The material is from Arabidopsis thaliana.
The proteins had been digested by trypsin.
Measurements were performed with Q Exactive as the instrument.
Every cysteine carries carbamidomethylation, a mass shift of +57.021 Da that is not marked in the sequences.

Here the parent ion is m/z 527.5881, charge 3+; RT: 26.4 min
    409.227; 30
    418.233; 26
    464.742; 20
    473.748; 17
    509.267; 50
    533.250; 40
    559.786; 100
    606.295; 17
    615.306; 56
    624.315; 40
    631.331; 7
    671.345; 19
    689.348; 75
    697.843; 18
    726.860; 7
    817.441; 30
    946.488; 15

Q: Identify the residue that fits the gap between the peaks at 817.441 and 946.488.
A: The residue mass of glutamate (E) is 129.043, which matches the gap of 129.047.

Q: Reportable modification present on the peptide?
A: No, none to report.

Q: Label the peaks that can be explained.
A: 418.233 -> y4; 533.250 -> y5; 689.348 -> y7; 817.441 -> y8; 409.227 -> y8^2+; 946.488 -> y9; 473.748 -> y9^2+; 509.267 -> y10^2+; 559.786 -> y11^2+; 624.315 -> y12^2+; 697.843 -> y13^2+; 615.306 -> y6-NH3; 671.345 -> y7-H2O; 464.742 -> y9-H2O^2+

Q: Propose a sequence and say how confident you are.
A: EGFETAEKGVDAAEK (near certain, 99%)

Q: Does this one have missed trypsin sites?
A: 1; cleavage was missed after K8.

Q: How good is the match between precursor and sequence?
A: theoretical_mz=527.5861; error=+3.7 ppm.

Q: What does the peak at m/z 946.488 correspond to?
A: m/z 946.488 is due to y9, that is, the last 9 residues (EKGVDAAEK), charge 1+.